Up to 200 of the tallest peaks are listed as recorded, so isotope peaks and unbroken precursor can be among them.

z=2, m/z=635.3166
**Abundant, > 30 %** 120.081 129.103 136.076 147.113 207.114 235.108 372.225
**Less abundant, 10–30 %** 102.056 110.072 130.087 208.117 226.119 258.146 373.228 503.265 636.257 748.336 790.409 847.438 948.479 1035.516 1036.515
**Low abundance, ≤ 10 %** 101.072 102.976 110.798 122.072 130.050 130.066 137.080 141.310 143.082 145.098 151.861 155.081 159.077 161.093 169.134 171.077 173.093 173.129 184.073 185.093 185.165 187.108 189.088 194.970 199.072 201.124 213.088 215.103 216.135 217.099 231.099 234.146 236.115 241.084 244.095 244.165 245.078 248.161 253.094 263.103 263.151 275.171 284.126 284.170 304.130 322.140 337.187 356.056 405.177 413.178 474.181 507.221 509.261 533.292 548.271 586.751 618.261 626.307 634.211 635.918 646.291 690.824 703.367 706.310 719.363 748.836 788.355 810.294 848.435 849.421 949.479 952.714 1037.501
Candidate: AYSTGSSLMPQK
Confidence: confident
Modified residues: none | Molecular formula: C54H88N14O19S | Monoisotopic mass: 1268.6071 Da | Backbone bonds with an ion: 8 of 11 | Species: Homo sapiens | Precursor neutral mass: 1268.619 Da | Residues the ladder does not order: A1-Y2, S6-L8
Identified fragments: y1 (147.113); y2 (275.171); y3 (372.225); y4 (503.265); y7 (790.409); y8 (847.438); y9 (948.479); y10 (1035.516); b2 (235.108); b3 (322.140); y1-H2O (129.103); y1-NH3 (130.087); y2-NH3 (258.146); y10-H2O²⁺ (509.261); b2-H2O (217.099); b3-H2O (304.130); b4-H2O (405.177); a2 (207.114); precursor-H2O²⁺ (626.307); int(TG) (159.077); int(ST-CO) (161.093); int(ST-H2O) (171.077); int(SL-CO) (173.129); int(ST) (189.088); int(SL) (201.124); int(PQ) (226.119); immonium Q (101.072); immonium Y (136.076); immonium Y iso1 (137.080); a2 iso1 (208.117); y3 iso1 (373.228); y8 iso1 (848.435); y9 iso1 (949.479); y10 iso1 (1036.515)

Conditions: Taxon: Homo sapiens. The sample: method: Q Exactive, LC-MS/MS. The peptide ions were fragmented by HCD.